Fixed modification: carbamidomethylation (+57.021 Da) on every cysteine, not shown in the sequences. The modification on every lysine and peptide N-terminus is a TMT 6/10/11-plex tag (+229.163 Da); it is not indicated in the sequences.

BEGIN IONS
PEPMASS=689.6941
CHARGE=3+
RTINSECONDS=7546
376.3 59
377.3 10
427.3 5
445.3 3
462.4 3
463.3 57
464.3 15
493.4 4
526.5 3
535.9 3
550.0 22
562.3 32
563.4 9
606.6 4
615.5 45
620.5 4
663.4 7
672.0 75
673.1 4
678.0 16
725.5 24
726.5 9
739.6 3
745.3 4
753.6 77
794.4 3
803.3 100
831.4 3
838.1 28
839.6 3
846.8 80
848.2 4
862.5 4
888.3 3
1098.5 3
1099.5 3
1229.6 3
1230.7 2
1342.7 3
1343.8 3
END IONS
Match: NCDPN[+0.9840]GPLMLYVSK
Conf.: toss-up, 55%
Alternative assignments: N[+0.9840]CDPNGPLMLYVSK (long shot, 35%)
The fragments leave the site open.
Assigned peaks (top candidate):
376.3: y1
377.3: y1 iso1
445.3: y2-H2O
463.3: y2
464.3: y2 iso1
493.4: b7++
550.0: b8++
562.3: y3
563.4: y3 iso1
615.5: b9++
672.0: b10++
725.5: y4
726.5: y4 iso1
753.6: b11++
803.3: b12++
831.4: b5
846.8: b13++
862.5: y13++
888.3: b6
1098.5: b8
1229.6: b9
1230.7: b9 iso1
1342.7: b10

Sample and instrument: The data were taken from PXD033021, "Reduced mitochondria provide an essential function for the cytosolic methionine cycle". Sample organism: Paratrimastix pyriformis. The sample: material: cells; tmt channels: differential centrifugation subcellular fractions (LOPIT). Proteolytic enzyme: trypsin. Mass spectrometer: Orbitrap Fusion. Fragmentation method: CID. Fragment tolerance: 0.5 m/z.